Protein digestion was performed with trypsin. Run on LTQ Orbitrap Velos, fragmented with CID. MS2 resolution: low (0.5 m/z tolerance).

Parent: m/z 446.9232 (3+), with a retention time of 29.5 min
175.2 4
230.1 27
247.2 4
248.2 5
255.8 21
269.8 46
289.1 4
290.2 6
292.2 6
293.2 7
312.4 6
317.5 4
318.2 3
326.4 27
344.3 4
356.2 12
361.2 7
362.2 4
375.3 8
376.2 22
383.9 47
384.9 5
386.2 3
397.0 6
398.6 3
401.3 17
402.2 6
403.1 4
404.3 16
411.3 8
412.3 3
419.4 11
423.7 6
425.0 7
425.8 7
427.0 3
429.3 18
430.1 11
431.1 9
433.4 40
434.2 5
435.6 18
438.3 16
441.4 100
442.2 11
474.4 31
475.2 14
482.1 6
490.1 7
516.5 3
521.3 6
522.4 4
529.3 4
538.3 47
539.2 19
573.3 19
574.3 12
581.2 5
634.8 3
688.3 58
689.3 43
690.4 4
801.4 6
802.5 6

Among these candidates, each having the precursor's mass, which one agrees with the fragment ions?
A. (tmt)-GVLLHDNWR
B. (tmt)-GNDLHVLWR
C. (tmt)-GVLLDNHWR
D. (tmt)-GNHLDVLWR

The answer is D.

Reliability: 99%
Fragment ions:
* 175.2 = y_1
* 269.8 = b_3++
* 326.4 = b_4++
* 361.2 = y_2
* 383.9 = b_5++
* 401.3 = b_2 or y_6++
* 433.4 = b_6++
* 474.4 = y_3
* 521.3 = b_3-NH3
* 538.3 = b_3
* 539.2 = b_3 isotope
* 573.3 = y_4
* 688.3 = y_5
* 801.4 = y_6